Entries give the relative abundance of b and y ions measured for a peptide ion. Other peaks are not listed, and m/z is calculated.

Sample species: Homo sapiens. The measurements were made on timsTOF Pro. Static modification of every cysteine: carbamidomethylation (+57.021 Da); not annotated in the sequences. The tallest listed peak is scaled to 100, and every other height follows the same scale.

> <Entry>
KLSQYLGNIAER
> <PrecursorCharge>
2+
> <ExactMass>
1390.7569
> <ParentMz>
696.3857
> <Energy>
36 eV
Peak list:
1. 457.277:100 [b4]
2. 602.326:94 [y5]
3. 620.340:9 [b5]
4. 659.347:74 [y6]
5. 733.424:37 [b6]
6. 772.431:67 [y7]
7. 935.495:68 [y8]
8. 1063.553:86 [y9]
9. 1150.585:91 [y10]
10. 1217.652:51 [b11]
END

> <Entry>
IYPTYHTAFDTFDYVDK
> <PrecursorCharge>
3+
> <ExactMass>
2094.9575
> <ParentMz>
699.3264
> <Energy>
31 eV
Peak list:
1. 262.140:35 [y2]
2. 277.155:31 [b2]
3. 361.208:38 [y3]
4. 374.207:33 [b3]
5. 524.271:31 [y4]
6. 639.298:21 [y5]
7. 729.830:37 [y12 2+]
8. 786.367:20 [y6]
9. 811.362:41 [y13 2+]
10. 861.886:32 [y14 2+]
11. 887.415:34 [y7]
12. 910.412:100 [y15 2+]
13. 991.944:34 [y16 2+]
14. 1002.441:45 [y8]
15. 1149.510:19 [y9]
16. 1220.547:20 [y10]
17. 1321.595:18 [y11]
18. 1458.654:28 [y12]
END

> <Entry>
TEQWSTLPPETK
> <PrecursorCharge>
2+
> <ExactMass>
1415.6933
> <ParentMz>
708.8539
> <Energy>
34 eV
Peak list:
1. 231.098:100 [b2]
2. 359.156:47 [b3]
3. 474.256:53 [y4]
4. 545.235:51 [b4]
5. 571.309:60 [y5]
6. 632.267:59 [b5]
7. 684.393:58 [y6]
8. 733.315:43 [b6]
9. 785.440:37 [y7]
10. 846.399:48 [b7]
11. 872.472:31 [y8]
12. 943.452:13 [b8]
13. 1058.552:24 [y9]
14. 1169.547:38 [b10]
END

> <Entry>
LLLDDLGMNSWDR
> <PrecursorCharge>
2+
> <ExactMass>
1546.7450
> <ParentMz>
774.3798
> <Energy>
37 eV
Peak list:
1. 563.257:64 [y4]
2. 570.313:100 [b5]
3. 677.300:54 [y5]
4. 808.341:63 [y6]
5. 865.362:56 [y7]
6. 978.446:67 [y8]
7. 1321.584:39 [y11]
END

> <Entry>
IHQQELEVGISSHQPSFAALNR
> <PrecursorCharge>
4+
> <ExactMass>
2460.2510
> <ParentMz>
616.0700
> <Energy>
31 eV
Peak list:
1. 251.150:86 [b2]
2. 346.198:72 [y6 2+]
3. 379.209:36 [b3]
4. 402.246:78 [y3]
5. 473.283:80 [y4]
6. 544.320:80 [y5]
7. 570.799:64 [y10 2+]
8. 614.315:50 [y11 2+]
9. 636.310:100 [b5]
10. 657.831:86 [y12 2+]
11. 691.389:44 [y6]
12. 742.884:91 [y14 2+]
13. 749.394:41 [b6]
14. 778.421:47 [y7]
15. 792.418:84 [y15 2+]
16. 875.473:14 [y8]
17. 878.437:41 [b7]
18. 977.505:46 [b8]
19. 1003.532:61 [y9]
20. 1034.526:73 [b9]
21. 1314.655:52 [y12]
END

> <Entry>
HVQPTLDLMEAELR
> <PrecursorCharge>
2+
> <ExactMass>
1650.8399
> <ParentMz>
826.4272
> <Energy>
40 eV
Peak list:
1. 365.193:100 [b3]
2. 417.246:32 [y3]
3. 748.366:41 [y6]
4. 791.405:22 [b7]
5. 861.450:37 [y7]
6. 976.477:29 [y8]
7. 1089.561:38 [y9]
8. 1190.609:54 [y10]
9. 1287.661:22 [y11]
10. 1415.720:9 [y12]
END

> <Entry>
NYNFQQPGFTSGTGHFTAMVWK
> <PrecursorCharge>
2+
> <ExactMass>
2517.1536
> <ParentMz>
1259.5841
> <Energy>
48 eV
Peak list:
1. 278.114:9 [b2]
2. 432.261:74 [y3]
3. 667.283:45 [b5]
4. 735.386:100 [y6]
5. 795.342:60 [b6]
6. 882.454:41 [y7]
7. 1197.532:67 [b10]
END

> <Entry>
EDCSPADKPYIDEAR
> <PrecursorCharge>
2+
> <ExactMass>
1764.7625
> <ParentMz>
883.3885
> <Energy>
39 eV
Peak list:
1. 492.139:52 [b4]
2. 603.310:55 [y5]
3. 660.229:84 [b6]
4. 775.256:61 [b7]
5. 863.426:100 [y7]
6. 903.351:36 [b8]
7. 991.521:33 [y8]
8. 1000.404:37 [b9]
9. 1106.548:27 [y9]
10. 1177.585:39 [y10]
11. 1274.638:37 [y11]
END

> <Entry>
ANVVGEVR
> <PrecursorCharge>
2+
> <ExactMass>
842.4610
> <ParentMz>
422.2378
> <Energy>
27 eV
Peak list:
1. 274.187:71 [y2]
2. 285.156:100 [b3]
3. 460.251:69 [y4]
4. 559.320:76 [y5]
5. 658.388:63 [y6]
END

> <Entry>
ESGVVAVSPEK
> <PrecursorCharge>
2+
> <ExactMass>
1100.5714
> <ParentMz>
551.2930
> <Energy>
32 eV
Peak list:
1. 276.155:81 [y2]
2. 373.208:100 [y3]
3. 460.240:61 [y4]
4. 543.277:29 [b6]
5. 630.346:49 [y6]
6. 826.430:7 [b9]
END

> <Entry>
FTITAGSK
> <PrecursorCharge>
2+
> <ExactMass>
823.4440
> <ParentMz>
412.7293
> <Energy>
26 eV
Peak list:
1. 234.145:4 [y2]
2. 249.123:4 [b2]
3. 291.166:7 [y3]
4. 362.203:28 [y4]
5. 362.207:28 [b3]
6. 463.251:6 [y5]
7. 463.255:100 [b4]
8. 576.335:68 [y6]
9. 591.314:2 [b6]
10. 677.383:62 [y7]
END

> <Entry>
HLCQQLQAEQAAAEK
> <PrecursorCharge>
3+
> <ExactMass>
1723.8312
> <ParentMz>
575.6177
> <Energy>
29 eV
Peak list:
1. 276.155:33 [y2]
2. 334.153:73 [b5 2+]
3. 347.193:35 [y3]
4. 411.181:44 [b3]
5. 418.230:40 [y4]
6. 539.240:32 [b4]
7. 617.325:21 [y6]
8. 667.298:100 [b5]
9. 746.368:83 [y7]
10. 780.382:48 [b6]
11. 817.405:90 [y8]
12. 908.441:32 [b7]
13. 945.464:53 [y9]
END